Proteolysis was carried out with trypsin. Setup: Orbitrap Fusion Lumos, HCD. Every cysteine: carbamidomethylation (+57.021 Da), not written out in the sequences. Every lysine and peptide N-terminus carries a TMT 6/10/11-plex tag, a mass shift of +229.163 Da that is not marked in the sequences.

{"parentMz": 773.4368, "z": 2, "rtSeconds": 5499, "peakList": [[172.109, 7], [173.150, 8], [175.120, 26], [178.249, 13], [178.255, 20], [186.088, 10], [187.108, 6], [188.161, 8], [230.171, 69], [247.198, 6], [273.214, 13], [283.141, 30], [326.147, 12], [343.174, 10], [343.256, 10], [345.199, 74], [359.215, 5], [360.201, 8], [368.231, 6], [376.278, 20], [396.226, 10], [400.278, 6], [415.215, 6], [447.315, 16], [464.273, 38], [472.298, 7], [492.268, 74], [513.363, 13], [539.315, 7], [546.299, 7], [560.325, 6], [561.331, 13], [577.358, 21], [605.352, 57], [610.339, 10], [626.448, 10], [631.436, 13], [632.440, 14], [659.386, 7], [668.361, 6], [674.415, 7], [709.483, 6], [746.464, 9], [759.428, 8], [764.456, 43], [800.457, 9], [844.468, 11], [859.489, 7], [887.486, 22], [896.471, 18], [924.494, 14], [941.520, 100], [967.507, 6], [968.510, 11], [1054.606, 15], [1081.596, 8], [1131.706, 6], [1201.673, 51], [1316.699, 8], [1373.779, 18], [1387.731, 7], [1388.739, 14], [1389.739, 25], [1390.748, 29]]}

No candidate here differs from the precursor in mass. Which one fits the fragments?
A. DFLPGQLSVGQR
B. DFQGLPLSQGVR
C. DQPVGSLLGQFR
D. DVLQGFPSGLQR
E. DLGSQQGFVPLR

Final answer: A, DFLPGQLSVGQR. Matching the b and y ions to the spectrum gives 13 for A, 8 for B, 3 for C, 4 for D and 3 for E.

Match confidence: 99%
Peak labels:
- y1, 175.120
- y3, 360.201
- y5, 546.299
- y6, 659.386
- y8, 844.468
- y9, 941.520
- y10, 1054.606
- y11, 1201.673
- b1, 345.199
- b2, 492.268
- b3, 605.352
- b5, 759.428
- b6, 887.486
- y3-NH3, 343.174
- y9-NH3, 924.494
- a2, 464.273
- a3, 577.358
- a6, 859.489
- GQ internal, 186.088
- SV internal, 187.108
- PGQ internal, 283.141
- LPGQ internal, 396.226
- cleaved tag, 230.171